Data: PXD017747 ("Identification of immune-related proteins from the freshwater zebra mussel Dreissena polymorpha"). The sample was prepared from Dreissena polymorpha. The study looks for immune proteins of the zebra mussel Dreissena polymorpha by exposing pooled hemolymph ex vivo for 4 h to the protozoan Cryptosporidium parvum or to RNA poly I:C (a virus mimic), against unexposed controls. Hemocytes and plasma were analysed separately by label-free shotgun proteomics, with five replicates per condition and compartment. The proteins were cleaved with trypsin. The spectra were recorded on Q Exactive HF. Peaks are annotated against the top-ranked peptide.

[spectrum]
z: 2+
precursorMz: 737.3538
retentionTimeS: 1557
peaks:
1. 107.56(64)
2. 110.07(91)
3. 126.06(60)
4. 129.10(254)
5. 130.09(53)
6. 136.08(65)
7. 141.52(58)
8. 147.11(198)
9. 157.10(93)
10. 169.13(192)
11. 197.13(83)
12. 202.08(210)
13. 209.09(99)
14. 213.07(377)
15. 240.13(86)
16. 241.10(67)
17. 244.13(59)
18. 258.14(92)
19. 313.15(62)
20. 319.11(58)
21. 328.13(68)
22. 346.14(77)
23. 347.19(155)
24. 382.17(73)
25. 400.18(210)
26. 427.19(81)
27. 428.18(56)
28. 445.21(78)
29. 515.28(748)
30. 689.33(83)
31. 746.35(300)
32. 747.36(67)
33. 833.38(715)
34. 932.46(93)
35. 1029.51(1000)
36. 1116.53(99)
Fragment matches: 1029.51 = y10 | 515.28 = y5 | 833.38 = y8 | 746.35 = y7 | 129.10 = a2 | 202.08 = internal SN | 147.11 = y1 | 169.13 = internal PV-CO | 347.19 = y3 | 1116.53 = y11 | 157.10 = b2 | 932.46 = y9 | 258.14 = y2-H2O | 240.13 = internal PAA | 689.33 = y6 | 197.13 = internal PV | 427.19 = b5-H2O | 445.21 = b5 | 346.14 = internal GSNS | 244.13 = b3 | 319.11 = internal SGC[Propionamide] | 428.18 = b5-NH3 | 130.09 = y1-NH3
Proposed peptide: VGSNSPVSGC[Propionamide]PAAEK
P(correct): 0.90
Not ruled out: none close
Mods: propionamide on C10; Elemental formula: C60H100N18O23S; Mass error: +0.1 ppm; Bonds covered: 11 of 14; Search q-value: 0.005; From protein: Reelin (DPMN_004902, A0A9D4RW06); Residues the ladder does not order: V1-G2, P11-A12, A13-E14